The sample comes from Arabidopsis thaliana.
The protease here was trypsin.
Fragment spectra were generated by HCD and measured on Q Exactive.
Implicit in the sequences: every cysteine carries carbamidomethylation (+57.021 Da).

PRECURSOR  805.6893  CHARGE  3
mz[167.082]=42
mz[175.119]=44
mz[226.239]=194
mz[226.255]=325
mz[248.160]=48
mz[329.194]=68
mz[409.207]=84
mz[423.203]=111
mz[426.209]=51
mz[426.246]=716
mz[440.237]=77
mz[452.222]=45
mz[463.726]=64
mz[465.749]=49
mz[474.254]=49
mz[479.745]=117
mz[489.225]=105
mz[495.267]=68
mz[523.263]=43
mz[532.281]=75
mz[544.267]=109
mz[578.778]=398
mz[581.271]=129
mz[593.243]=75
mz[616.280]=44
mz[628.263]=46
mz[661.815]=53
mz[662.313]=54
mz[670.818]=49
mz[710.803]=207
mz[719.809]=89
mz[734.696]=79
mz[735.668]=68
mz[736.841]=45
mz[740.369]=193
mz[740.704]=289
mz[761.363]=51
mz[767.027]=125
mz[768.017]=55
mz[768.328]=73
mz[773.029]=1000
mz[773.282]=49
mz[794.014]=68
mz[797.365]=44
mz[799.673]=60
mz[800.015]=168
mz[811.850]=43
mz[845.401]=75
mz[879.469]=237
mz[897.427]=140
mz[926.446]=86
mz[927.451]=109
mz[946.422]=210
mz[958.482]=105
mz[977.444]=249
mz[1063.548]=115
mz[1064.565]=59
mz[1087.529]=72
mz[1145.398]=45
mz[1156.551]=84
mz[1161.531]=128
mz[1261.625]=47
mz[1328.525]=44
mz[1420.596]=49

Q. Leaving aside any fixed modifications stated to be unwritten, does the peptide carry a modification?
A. Yes, record phosphorylation on S12 and phosphorylation on S19.

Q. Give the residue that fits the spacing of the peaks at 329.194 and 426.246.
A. The match is proline (P): gap 97.052, residue mass 97.053.

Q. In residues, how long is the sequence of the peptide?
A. 23 residues in total.

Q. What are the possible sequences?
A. IGGSHAANHLES[Phospho]PSPSSLS[Phospho]PPGR (secure, 98%)

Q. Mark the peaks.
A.
175.119 → y1
329.194 → y3
423.203 → b9²⁺
426.246 → y4
440.237 → y9-H3PO4²⁺
452.222 → b5
479.745 → b10²⁺
489.225 → y9²⁺
495.267 → y5-H3PO4
523.263 → b6
532.281 → y11-H3PO4²⁺
544.267 → b11²⁺
578.778 → b12-H3PO4²⁺
581.271 → y11²⁺
593.243 → y5
670.818 → b14-H3PO4²⁺
710.803 → b14-H2O²⁺
719.809 → b14²⁺
736.841 → y14-H3PO4²⁺
768.328 → b15²⁺
773.029 → prec-H3PO4³⁺
800.015 → prec-NH3³⁺
811.850 → b16²⁺
845.401 → b9
879.469 → y9-H3PO4
946.422 → b19-H3PO4²⁺
958.482 → b10
977.444 → y9
1063.548 → y11-H3PO4
1087.529 → b11
1156.551 → b12-H3PO4
1161.531 → y11
1328.525 → y12
1420.596 → b14-H2O

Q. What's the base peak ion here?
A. What appears at m/z 773.029 is prec-H3PO4³⁺, namely the whole peptide after loss of phosphoric acid.